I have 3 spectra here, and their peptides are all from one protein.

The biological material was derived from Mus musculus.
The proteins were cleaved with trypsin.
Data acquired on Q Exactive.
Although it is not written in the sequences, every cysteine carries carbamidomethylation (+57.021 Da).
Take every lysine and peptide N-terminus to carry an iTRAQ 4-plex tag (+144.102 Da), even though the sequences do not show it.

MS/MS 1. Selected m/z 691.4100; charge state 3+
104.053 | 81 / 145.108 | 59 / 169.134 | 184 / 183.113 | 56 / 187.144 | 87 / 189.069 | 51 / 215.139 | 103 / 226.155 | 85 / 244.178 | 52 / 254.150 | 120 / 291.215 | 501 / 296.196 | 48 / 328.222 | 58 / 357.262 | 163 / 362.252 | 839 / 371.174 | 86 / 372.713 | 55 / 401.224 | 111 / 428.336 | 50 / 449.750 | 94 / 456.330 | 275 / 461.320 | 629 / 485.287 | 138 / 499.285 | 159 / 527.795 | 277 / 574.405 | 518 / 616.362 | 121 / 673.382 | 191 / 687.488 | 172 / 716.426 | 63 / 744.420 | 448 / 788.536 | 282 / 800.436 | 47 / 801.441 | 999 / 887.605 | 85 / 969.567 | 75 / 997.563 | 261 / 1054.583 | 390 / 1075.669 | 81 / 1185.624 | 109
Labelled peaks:
291.215,y1
362.252,y2
461.320,y3
574.405,y4
687.488,y5
788.536,y6
887.605,y7
1075.669,y9
244.178,b1
357.262,b2
456.330,b3
616.362,b4
673.382,b5
744.420,b6
801.441,b7
997.563,b9
1054.583,b10
1185.624,b11
800.436,y15-NH3 2+
428.336,a3
716.426,a6
969.567,a9
187.144,int. TL-CO
189.069,int. GM
215.139,int. TL
254.150,int. GPV
328.222,int. TLL
104.053,immonium M
145.108,intact tag
Interpretation: VLVCGAGPVGMVTLLVAK
Match confidence: high

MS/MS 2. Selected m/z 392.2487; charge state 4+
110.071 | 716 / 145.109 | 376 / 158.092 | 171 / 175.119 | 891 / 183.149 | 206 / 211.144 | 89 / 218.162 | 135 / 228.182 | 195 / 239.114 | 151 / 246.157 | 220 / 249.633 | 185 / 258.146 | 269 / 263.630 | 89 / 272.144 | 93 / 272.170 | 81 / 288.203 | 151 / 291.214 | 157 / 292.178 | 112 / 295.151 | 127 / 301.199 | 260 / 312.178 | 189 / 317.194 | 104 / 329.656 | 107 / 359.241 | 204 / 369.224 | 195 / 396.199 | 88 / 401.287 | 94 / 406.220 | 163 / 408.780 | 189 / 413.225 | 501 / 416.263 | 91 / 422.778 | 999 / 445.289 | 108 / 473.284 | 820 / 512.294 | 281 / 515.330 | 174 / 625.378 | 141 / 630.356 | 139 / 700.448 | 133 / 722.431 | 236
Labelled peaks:
175.119,y1
312.178,y2
413.225,y3
512.294,y4
625.378,y5
722.431,y6
246.157,b1
359.241,b2
473.284,b3
422.778,b5 2+
158.092,y1-NH3
295.151,y2-NH3
396.199,y3-NH3
218.162,a1
445.289,a3
183.149,int. PL-CO
211.144,int. PL
239.114,int. TH
110.071,immonium H
145.109,intact tag
Interpretation: TLNVKPLVTHR
Match confidence: high

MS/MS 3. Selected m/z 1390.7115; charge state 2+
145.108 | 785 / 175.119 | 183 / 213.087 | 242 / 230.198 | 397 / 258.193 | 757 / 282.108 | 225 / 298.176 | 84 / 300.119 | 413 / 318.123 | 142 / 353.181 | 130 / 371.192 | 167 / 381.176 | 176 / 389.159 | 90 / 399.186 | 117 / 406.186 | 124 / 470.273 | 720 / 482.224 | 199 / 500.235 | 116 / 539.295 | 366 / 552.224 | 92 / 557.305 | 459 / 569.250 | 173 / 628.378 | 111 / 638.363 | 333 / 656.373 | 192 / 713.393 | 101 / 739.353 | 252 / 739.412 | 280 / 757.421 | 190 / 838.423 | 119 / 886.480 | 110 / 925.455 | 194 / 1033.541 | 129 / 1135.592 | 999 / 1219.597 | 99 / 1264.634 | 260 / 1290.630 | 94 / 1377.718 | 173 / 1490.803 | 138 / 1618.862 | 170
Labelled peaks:
175.119,y1
406.186,y3
569.250,y4
739.353,y6
838.423,y7
925.455,y8
1135.592,y10
1264.634,y11
1377.718,y12
1490.803,y13
1618.862,y15
258.193,b1
470.273,b3
557.305,b4
656.373,b5
757.421,b6
1033.541,b8
1219.597,b10
1290.630,b11
318.123,y2-NH3
389.159,y3-NH3
552.224,y4-NH3
539.295,b4-H2O
638.363,b5-H2O
739.412,b6-H2O
886.480,b7-H2O
230.198,a1
628.378,a5
213.087,int. PD
282.108,int. PDS-H2O
298.176,int. PLS
300.119,int. PDS
371.192,int. EGAL
399.186,int. PDSV
500.235,int. PDSVT
145.108,intact tag
Interpretation: LPDSVTFEEGALIEPLSVGIYACR
Match confidence: high

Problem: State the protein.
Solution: Sorbitol dehydrogenase (Sord, Q64442).

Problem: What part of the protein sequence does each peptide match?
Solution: LPDSVTFEEGALIEPLSVGIYACR (143-166), VLVCGAGPVGMVTLLVAK (176-193), TLNVKPLVTHR (315-325).

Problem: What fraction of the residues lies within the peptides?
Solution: Together they cover 53 out of 357 residues (15%).